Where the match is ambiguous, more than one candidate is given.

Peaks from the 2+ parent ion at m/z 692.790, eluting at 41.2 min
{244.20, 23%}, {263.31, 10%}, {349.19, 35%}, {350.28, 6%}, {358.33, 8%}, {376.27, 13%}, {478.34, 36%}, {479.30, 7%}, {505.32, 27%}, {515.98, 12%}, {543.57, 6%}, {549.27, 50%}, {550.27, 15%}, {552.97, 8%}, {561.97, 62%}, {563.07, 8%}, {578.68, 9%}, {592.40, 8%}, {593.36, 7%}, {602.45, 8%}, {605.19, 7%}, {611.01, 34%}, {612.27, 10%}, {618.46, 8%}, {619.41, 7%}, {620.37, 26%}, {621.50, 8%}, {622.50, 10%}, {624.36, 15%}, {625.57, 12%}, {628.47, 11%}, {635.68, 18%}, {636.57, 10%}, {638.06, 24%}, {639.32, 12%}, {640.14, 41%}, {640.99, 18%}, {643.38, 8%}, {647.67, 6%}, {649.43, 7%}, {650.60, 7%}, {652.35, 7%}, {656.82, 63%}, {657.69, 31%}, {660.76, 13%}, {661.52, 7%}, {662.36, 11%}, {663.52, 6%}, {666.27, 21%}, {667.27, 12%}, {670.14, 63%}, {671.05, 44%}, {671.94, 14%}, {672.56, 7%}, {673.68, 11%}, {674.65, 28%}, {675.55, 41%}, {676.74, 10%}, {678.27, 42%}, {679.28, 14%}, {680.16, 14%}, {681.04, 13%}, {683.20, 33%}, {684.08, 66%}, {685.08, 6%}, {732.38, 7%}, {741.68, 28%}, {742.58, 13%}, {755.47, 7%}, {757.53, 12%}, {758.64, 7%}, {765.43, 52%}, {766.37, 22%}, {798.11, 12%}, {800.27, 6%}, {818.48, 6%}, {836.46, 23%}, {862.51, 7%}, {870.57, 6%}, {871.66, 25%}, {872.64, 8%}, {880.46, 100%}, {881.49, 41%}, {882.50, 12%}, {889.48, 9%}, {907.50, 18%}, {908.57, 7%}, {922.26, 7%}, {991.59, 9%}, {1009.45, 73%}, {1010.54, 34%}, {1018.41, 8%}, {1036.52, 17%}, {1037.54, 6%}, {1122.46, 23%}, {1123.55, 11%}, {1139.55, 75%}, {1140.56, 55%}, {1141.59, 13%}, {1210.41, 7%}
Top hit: FDIEDSEAEC(pam)R, probability 0.75
What each peak is:
* 263.31 = b2
* 349.19 = y2
* 350.28 = y2 isotope
* 358.33 = b3-18
* 376.27 = b3
* 478.34 = y3
* 479.30 = y3 isotope
* 505.32 = b4
* 549.27 = y4
* 550.27 = y4 isotope
* 561.97 = y9^2+
* 592.40 = a5
* 602.45 = b5-18
* 620.37 = b5
* 621.50 = b5 isotope
* 678.27 = y5
* 679.28 = y5 isotope
* 684.08 = prec-18^2+
* 765.43 = y6
* 766.37 = y6 isotope
* 818.48 = b7-18
* 836.46 = b7
* 862.51 = y7-18
* 880.46 = y7
* 881.49 = y7 isotope
* 889.48 = b8-18
* 907.50 = b8
* 908.57 = b8 isotope
* 1009.45 = y8
* 1010.54 = y8 isotope
* 1018.41 = b9-18
* 1036.52 = b9
* 1037.54 = b9 isotope
* 1122.46 = y9
* 1123.55 = y9 isotope
* 1210.41 = b10

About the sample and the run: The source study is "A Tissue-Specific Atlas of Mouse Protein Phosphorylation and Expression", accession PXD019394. The sample was taken from Mus musculus. Proteolysis: trypsin. Data were collected with CID fragmentation on LTQ Orbitrap. Fragment tolerance: 0.5 m/z.